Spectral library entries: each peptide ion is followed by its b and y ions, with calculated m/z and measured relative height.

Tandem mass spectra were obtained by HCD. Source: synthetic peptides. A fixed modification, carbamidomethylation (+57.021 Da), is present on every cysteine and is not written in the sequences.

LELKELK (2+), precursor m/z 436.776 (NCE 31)
147.113	140	y1
243.134	470	b2
260.197	80	y2
315.713	40	y5(2+)
356.218	30	b3
380.234	60	y6(2+)
484.313	140	b4
517.334	220	y4
613.356	100	b5
630.419	999	y5
726.440	20	b6
759.461	539	y6

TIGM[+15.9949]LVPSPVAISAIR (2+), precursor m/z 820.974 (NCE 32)
175.119	20	y1
215.139	10	b2
272.160	50	b3
288.203	10	y2
419.196	70	b4
446.272	20	y4
532.280	40	b5
630.393	10	y6
631.348	20	b6
826.515	40	y8
913.547	20	y9
1010.599	999	y10
1109.668	110	y11
1222.752	40	y12

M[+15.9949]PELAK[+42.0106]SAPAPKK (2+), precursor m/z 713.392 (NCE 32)
147.113	190	y1
245.095	490	b2
275.208	80	y2
372.261	999	y3
374.138	490	b3
443.298	70	y4
487.222	410	b4
540.350	649	y5
558.259	190	b5
591.348	150	y11(2+)
611.388	260	y6
639.874	330	y12(2+)
698.420	619	y7
728.365	200	b6
886.434	150	b8
939.562	769	y9
1052.646	470	y10
1054.524	110	b10
1181.689	190	y11

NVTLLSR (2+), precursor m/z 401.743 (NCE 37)
175.119	460	y1
214.119	160	b2
262.151	250	y2
315.166	30	b3
375.235	430	y3
488.319	350	y4
589.367	999	y5
688.435	30	y6

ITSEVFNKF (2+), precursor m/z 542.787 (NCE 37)
166.086	734	y1
215.139	887	b2
294.181	999	y2
408.224	856	y3
431.214	82	b4
555.293	877	y4
654.361	408	y5
783.404	214	y6
870.436	550	y7
971.483	387	y8

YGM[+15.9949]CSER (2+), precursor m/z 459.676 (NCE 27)
175.119	130	y1
221.092	270	b2
304.162	60	y2
349.633	270	y5(2+)
368.127	120	b3
378.144	110	y6(2+)
391.194	190	y3
551.224	679	y4
698.260	350	y5
755.281	999	y6